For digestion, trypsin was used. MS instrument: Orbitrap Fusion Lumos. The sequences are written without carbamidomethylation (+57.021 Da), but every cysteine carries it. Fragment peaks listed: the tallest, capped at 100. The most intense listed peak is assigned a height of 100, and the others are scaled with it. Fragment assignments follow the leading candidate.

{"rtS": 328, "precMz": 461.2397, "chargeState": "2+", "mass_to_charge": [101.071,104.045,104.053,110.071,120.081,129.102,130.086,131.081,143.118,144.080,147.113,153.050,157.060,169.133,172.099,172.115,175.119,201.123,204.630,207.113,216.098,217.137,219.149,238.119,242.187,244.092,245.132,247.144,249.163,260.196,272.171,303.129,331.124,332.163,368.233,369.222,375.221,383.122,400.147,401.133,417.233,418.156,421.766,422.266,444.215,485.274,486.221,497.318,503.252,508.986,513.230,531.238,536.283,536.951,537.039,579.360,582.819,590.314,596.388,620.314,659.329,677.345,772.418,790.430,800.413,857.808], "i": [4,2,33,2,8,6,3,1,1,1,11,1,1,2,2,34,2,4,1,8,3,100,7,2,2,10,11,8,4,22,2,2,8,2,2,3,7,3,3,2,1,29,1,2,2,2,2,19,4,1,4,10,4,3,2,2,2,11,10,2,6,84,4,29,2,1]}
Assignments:
y1 +K 147.113
y2 +L 260.196
y3 +D 375.221
y5 +SQ 590.314
y6 +S 677.345
y7 +L 790.430
b2 +ML 245.132
b3 +S 332.163
y1-H2O 129.102
y1-NH3 130.086
y2-H2O 242.187
y4-H2O 485.274
y6-H2O 659.329
y7-H2O 772.418
a2 217.137
internal LS 201.123
internal SQ 216.098
internal QD 244.092
internal SSQ 303.129
internal SQD 331.124
internal SSQD 418.156
imm. Q 101.071
imm. M 104.053
Plausible peptides: {"MLSSQDLK": "60%", "MLSSQDIK": "40%"}
The I/L forms fit the peaks equally well.